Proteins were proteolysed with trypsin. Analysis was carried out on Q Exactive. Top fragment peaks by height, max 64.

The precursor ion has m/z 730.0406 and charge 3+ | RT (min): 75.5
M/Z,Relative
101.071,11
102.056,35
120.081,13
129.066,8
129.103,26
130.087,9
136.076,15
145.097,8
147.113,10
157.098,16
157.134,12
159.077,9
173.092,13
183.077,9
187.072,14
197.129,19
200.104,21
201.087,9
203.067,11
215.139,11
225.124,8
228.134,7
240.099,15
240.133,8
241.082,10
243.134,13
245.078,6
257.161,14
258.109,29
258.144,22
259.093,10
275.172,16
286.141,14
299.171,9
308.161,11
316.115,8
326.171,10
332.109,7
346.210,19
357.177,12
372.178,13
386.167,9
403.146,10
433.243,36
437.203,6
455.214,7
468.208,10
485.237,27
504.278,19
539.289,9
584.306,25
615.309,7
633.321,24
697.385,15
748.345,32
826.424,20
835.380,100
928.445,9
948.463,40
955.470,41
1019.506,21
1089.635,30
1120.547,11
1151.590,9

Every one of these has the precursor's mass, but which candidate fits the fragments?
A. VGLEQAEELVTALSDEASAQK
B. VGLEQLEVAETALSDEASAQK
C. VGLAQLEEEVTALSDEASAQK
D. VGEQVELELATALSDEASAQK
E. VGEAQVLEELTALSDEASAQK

Answer: E
Tally of matched b and y ions: 12 for A, 12 for B, 12 for C, 13 for D and 19 for E.

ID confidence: high, 99%
Annotated peaks: y(1) 147.113; y(2) 275.172; y(3) 346.210; y(4) 433.243; y(5) 504.278; y(6) 633.321; y(7) 748.345; y(8) 835.380; y(9) 948.463; y(10) 1019.506; y(11) 1120.547; b(2) 157.098; b(3) 286.141; b(4) 357.177; b(5) 485.237; b(6) 584.306; b(7) 697.385; b(8) 826.424; b(9) 955.470; y(1)-NH3 130.087; y(2)-H2O 257.161; y(6)-H2O 615.309; y(6)-H2O 2+ 308.161; b(5)-NH3 468.208; b(11)-H2O 1151.590; a(2) 129.103; a(3) 258.144; internal TA-CO 145.097; internal AS 159.077; internal TA 173.092; internal EA-H2O 183.077; internal GE 187.072; internal LT-H2O 197.129; internal AQ 200.104; internal EA 201.087; internal SD 203.067; internal LT 215.139; internal LE-H2O 225.124; internal QV 228.134; internal GEA-H2O 240.099; internal EE-H2O 241.082; internal LE 243.134; internal DE 245.078; internal GEA 258.109; internal EE 259.093; internal AQV 299.171; internal DEA 316.115; internal SDE 332.109; internal LEE 372.178; internal GEAQ 386.167; internal SDEA 403.146; imm. Q 101.071; imm. E 102.056